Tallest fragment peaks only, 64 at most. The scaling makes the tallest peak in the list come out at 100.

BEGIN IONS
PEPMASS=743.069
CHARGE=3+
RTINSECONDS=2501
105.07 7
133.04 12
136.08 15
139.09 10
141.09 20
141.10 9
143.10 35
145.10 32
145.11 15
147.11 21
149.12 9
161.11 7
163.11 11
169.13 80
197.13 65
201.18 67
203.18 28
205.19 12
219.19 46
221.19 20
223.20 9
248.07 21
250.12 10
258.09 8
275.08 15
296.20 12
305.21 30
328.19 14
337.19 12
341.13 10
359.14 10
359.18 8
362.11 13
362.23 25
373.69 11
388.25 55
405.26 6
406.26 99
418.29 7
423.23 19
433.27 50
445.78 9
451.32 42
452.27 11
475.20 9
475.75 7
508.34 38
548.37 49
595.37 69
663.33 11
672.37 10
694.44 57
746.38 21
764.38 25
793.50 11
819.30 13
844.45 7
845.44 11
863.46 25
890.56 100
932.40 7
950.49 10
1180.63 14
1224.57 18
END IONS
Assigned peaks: y6 (890.56), b1 (406.26), y3 (595.37), y4 (694.44), y5-H2O 2+ (388.25), y1 (451.32), y2 (508.34), tag ion (305.21), b4 (764.38), b5 (863.46), b4-H2O (746.38), b8 (1224.57), int SC[Carbamidomethyl]N (362.11), C(cam) immonium (133.04), int PVV (296.20), b3 (663.33), y5 (793.50), b5-H2O (845.44), b6 (950.49), int PC[Carbamidomethyl]T-H2O (341.13), int PC[Carbamidomethyl]T (359.14), y6 2+ (445.78), int SC[Carbamidomethyl]NI (475.20)
Peptide candidates:
1) [iTRAQ8plex]-TPC[Carbamidomethyl]TVSC[Carbamidomethyl]NIPVVSGK[iTRAQ8plex] [99%]
PTMs: an iTRAQ 8-plex tag on the N-terminus, carbamidomethylation on C3, carbamidomethylation on C7 and an iTRAQ 8-plex tag on K15
Calculated monoisotopic mass: 2226.1962 Da
Explained intensity: 45%
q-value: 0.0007
Protein: Fibrinogen beta chain (FGB, P02675)
Protein's organism: Homo sapiens
Precursor neutral mass: 2226.185 Da
Stretches of unproven order: P2-C3, C7-N8

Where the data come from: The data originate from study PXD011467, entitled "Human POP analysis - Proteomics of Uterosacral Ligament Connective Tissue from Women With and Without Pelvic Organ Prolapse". Sample from Homo sapiens. Proteolysis was carried out with trypsin. The spectra were recorded on Q Exactive.